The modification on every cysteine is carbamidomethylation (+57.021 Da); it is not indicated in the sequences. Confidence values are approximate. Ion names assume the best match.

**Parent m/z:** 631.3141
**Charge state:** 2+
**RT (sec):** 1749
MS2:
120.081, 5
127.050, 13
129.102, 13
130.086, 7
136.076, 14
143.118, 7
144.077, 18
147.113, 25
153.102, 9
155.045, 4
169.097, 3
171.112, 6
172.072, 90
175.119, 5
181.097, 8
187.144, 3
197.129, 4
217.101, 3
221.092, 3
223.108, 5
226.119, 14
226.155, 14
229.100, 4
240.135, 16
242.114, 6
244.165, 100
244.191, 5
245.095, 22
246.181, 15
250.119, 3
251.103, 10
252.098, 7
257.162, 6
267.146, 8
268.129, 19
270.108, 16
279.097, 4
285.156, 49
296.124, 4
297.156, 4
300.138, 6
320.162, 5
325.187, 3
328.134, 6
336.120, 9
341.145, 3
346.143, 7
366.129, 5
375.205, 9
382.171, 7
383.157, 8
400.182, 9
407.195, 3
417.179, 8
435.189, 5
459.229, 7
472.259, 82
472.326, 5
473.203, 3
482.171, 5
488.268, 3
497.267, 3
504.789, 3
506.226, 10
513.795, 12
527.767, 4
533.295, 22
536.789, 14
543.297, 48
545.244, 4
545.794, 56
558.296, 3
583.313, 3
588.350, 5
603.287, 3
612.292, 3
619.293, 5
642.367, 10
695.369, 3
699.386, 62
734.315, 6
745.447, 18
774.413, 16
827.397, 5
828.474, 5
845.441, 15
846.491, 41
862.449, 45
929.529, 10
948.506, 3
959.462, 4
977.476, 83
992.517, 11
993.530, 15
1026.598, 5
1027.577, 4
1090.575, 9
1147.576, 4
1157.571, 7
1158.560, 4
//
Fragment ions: y1 +K = 147.113; y2 +P = 244.165; y3 +M = 375.205; y4 +P = 472.259; y5 +A = 543.297; y6 +V = 642.367; y7 +G = 699.386; y8 +Y = 862.449; y9 +D = 977.476; y11 +GI = 1147.576; b2 +NG = 172.072; b3 +I = 285.156; b4 +D = 400.182; y1-H2O = 129.102; y1-NH3 = 130.086; y2-H2O = 226.155; y9-H2O = 959.462; b2-NH3 = 155.045; b3-H2O = 267.146; b3-NH3 = 268.129; b4-H2O = 382.171; b4-NH3 = 383.157; a2 = 144.077; a3 = 257.162; internal GI-CO = 143.118; internal AP = 169.097; internal GI = 171.112; internal YG = 221.092; internal PM = 229.100; internal DY-CO = 251.103; internal DY = 279.097; internal APM = 300.138; internal YGV = 320.162; internal GVAP = 325.187; internal DYG = 336.120; internal DYGV = 435.189; Y immonium = 136.076
Match: NGIDYGVAPMPK
Est. probability: 99%
Next best: none
Mods: none; Chemical formula: C56H88N14O17S; Monoisotopic mass: 1260.6173 Da; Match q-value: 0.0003

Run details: Protein cleavage by trypsin. Instrument: Q Exactive HF; fragmentation: HCD.